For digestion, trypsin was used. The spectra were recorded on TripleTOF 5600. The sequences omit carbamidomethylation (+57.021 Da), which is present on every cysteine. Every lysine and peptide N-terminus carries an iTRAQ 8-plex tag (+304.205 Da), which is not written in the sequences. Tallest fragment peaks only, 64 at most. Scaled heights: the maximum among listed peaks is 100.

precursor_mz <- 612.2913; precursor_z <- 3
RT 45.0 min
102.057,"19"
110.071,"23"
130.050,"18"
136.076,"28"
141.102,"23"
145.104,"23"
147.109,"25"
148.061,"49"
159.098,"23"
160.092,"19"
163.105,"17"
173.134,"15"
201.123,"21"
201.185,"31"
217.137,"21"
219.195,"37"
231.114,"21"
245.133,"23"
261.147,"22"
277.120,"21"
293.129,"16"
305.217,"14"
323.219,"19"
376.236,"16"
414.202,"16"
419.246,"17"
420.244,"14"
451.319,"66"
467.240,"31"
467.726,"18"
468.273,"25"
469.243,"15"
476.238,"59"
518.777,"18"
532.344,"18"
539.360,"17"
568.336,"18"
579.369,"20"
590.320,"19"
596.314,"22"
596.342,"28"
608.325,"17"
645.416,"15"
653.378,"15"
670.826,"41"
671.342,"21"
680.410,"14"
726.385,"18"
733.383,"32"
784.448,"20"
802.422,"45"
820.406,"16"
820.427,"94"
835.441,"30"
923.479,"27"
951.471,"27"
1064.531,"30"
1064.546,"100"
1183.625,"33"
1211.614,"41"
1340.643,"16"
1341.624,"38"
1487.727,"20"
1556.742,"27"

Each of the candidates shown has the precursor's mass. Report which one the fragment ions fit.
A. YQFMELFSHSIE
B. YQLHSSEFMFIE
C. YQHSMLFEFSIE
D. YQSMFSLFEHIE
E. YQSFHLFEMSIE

The answer is YQHSMLFEFSIE, option C. How many b and y ions does each candidate match? 5 for A, 4 for B, 13 for C, 4 for D and 5 for E.

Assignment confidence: 0.99
Ions assigned: b6 1064.546 | b4 820.427 | b5^2+ 476.238 | y1 148.061 | b4-18 802.422 | b8^2+ 670.826 | b7 1211.614 | a7 1183.625 | b3 733.383 | b5-18^2+ 467.240 | b2 596.342 | immonium Y 136.076 | b5 951.471 | b10-18 1556.742 | b1 468.273 | immonium H 110.071 | ML internal 245.133 | y2 261.147 | SI internal 201.123 | ML-28 internal 217.137 | FE internal 277.120 | b9 1487.727 | y1-18 130.050 | b5-17^2+ 467.726 | a2 568.336 | b8 1340.643